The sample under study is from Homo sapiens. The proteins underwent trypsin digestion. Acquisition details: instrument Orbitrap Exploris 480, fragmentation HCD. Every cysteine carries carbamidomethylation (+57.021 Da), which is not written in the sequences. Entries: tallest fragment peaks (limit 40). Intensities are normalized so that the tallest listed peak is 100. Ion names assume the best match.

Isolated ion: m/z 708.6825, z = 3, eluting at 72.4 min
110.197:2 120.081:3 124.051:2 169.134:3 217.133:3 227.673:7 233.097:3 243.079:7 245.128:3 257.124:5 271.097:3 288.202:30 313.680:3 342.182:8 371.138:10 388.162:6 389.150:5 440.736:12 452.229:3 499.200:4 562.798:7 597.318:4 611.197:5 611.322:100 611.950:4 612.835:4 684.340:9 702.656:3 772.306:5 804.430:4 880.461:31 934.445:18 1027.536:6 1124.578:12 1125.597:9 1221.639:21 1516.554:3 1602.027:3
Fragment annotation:
ion	m/z
Imm-F	120.081
int PF-CO	217.133
a2	233.097
b2-H2O	243.079
int PF	245.128
int QQ	257.124
y2	288.202
int PPF	342.182
b3-H2O	371.138
b3	389.150
y8 2+	440.736
b4-H2O	499.200
y10 2+	562.798
y5	597.318
y11 2+	611.322
y6	684.340
b6-H2O	772.306
y14 2+	804.430
y8	880.461
y9	1027.536
y10	1124.578
y11	1221.639
Plausible peptides: {"EMQQWSIPPFPVSGHDIR": "99%"}
PTMs: none; Chemical formula: C96H142N26O27S; Calculated mass: 2123.0258 Da; Share of listed intensity explained: 79%; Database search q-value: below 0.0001; Protein: CCA tRNA nucleotidyltransferase 1, mitochondrial (TRNT1, Q96Q11)